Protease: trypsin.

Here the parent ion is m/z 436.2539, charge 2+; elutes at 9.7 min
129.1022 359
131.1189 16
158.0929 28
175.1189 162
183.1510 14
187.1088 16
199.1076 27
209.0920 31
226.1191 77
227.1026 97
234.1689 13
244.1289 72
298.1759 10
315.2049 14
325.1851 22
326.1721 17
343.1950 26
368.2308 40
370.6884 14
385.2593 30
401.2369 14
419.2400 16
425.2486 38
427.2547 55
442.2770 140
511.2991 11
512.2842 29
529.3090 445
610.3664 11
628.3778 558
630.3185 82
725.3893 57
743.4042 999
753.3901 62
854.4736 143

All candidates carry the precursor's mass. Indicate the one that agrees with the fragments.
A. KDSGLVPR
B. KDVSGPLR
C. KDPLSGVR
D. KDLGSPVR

The answer is KDVSGPLR, option B. Looking at matched b and y ions, we get 4 for A, 8 for B, 4 for C and 4 for D.

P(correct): 0.99
Peak annotations: 158.0929: y1-NH3 | 175.1189: y1 | 187.1088: int VS | 226.1191: b2-H2O | 227.1026: b2-NH3 | 244.1289: b2 | 315.2049: a3 | 325.1851: b3-H2O | 326.1721: b3-NH3 | 343.1950: b3 | 368.2308: y3-NH3 | 385.2593: y3 | 425.2486: y4-NH3 | 442.2770: y4 | 511.2991: y5-H2O | 512.2842: y5-NH3 | 529.3090: y5 | 610.3664: y6-H2O | 628.3778: y6 | 725.3893: y7-H2O | 743.4042: y7